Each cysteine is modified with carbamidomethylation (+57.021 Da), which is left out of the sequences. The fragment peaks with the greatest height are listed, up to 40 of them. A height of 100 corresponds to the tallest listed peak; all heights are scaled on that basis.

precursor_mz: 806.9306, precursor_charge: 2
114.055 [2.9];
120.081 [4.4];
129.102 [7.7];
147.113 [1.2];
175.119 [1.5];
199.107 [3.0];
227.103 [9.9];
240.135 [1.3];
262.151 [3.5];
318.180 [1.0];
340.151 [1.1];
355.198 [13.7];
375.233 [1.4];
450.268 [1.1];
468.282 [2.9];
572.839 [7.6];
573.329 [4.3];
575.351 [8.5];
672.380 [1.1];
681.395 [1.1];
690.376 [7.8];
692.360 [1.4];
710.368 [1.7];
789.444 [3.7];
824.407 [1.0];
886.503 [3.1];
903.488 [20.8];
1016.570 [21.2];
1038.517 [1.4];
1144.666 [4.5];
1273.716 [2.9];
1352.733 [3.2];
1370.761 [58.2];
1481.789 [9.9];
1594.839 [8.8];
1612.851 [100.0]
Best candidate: [Acetyl]-AEPEKLNVDSIISR [secure]
Modifications: acetylation on the N-terminus
Calculated mass: 1611.8468 Da
Explained intensity: 90%
Cleavages seen: 12 of 13
Observed mass: 1611.847 Da
Order not shown by the fragments: S10-I11
Labelled peaks: 175.119 = y1 +R, 262.151 = y2 +S, 375.233 = y3 +I, 575.351 = y5 +SI, 690.376 = y6 +D, 789.444 = y7 +V, 903.488 = y8 +N, 1016.570 = y9 +L, 1144.666 = y10 +K, 572.839 = y10(2+), 1273.716 = y11 +E, 1370.761 = y12 +P, 114.055 = b1 +[Acetyl]-A, 340.151 = b3 +EP, 710.368 = b6 +EKL, 824.407 = b7 +N, 1038.517 = b9 +VD, 1352.733 = y12-H2O, 1481.789 = y13-H2O, 692.360 = b6-H2O, 1612.851 = p, 199.107 = internal EP-CO, 227.103 = internal EP, 355.198 = internal PEK, 468.282 = internal PEKL, 681.395 = internal PEKLNV

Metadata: This sample is of Nematostella vectensis origin. The peptides result from digestion with trypsin. Run on Q Exactive. Multiply charged fragments may be listed at their singly charged m/z, since the data were charge-deconvoluted.